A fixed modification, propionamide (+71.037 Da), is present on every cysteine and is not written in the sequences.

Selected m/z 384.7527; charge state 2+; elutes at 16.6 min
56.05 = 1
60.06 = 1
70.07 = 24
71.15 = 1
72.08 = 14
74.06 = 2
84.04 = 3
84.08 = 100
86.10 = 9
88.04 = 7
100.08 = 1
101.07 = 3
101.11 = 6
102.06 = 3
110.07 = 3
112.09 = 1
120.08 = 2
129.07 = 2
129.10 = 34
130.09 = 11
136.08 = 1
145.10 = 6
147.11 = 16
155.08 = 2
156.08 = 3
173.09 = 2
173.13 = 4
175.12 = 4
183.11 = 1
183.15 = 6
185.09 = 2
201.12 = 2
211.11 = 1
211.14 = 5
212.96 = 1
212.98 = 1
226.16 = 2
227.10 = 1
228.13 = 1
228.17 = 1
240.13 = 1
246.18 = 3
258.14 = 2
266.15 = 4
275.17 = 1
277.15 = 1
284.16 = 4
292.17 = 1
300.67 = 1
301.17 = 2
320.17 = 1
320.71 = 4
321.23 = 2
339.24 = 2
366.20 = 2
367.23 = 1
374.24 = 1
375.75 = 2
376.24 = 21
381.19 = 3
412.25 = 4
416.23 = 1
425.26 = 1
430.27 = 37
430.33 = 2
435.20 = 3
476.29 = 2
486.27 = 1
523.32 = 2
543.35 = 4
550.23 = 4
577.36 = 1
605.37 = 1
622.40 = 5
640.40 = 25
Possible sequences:
#1 KPIPSVK (confidence 90%)
Modifications: none
Theoretical neutral mass: 767.4905 Da
Share of listed intensity explained: 78%
Neutral mass: 767.491 Da
Residues whose order the peaks leave open: P4-S5
Peaks accounted for: 70.07 is immonium P | 72.08 is immonium V | 84.08 is immonium K-17 | 86.10 is immonium L/I | 101.11 is a(1) | 129.10 is y(1)-18 | 130.09 is y(1)-17 | 147.11 is y(1) | 183.15 is internal PI-28 | 185.09 is internal PS | 211.14 is internal PI | 226.16 is b(2) | 228.17 is y(2)-18 | 246.18 is y(2) | 266.15 is internal PSV-18 | 284.16 is internal PSV | 320.71 is y(6)^2 | 321.23 is b(3)-18 | 339.24 is b(3) | 375.75 is prec-18^2 | 376.24 is prec-17^2 | 412.25 is y(4)-18 | 430.27 is y(4) | 523.32 is b(5) | 543.35 is y(5) | 605.37 is b(6)-17 | 622.40 is b(6) | 640.40 is y(6)

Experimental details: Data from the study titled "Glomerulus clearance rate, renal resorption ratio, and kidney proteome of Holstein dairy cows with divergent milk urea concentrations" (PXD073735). Sample from Bos taurus. Recorded for this sample: strain: German Holstein; material: kidney cortex and medulla; medium: total mixed ration, 15% crude protein. The digestion used trypsin. Instrument of acquisition: Q Exactive HF.